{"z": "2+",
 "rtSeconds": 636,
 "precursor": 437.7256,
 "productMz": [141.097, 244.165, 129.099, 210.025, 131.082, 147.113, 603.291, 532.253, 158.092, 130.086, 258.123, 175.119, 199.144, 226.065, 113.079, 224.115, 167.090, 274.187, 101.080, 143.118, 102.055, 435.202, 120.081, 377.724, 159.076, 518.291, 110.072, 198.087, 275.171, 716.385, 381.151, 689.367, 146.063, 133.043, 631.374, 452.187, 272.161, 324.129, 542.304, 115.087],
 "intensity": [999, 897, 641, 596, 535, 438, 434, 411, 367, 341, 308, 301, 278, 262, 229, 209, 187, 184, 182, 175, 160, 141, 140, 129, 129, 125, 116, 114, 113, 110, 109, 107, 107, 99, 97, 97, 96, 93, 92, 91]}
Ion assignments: y1 +K 147.113; y2 +Q 275.171; y3 +C[Carbamidomethyl] 435.202; y4 +P 532.253; y5 +A 603.291; b1 +[Carbamidomethyl]-T 159.076; b2 +I 272.161; y1-NH3 130.086; a1 131.082; a2 244.165; immonium C(cam) 133.043
Proposed sequence: [Carbamidomethyl]-TIAPC[Carbamidomethyl]QK 85%
Modifications: carbamidomethylation on the N-terminus and carbamidomethylation on C5; Elemental formula: C36H63N11O12S; Calculated monoisotopic mass: 873.4378 Da; Precursor error: -1.4 ppm; Explained intensity: 35%; Bond coverage: 6 of 6; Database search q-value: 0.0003

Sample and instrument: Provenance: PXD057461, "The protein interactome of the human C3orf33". Sample organism: Homo sapiens. Conditions of this sample: strain: U2OS; material: cells; genotype: stable expression of 3xFlag-tagged C3orf33; treatment: anti-Flag affinity purification; medium: DMEM high glucose with 10% FBS; extract: anti-Flag bead eluate (3xFlag peptide competition). The sample was digested using trypsin. The instrument in this experiment was Q Exactive.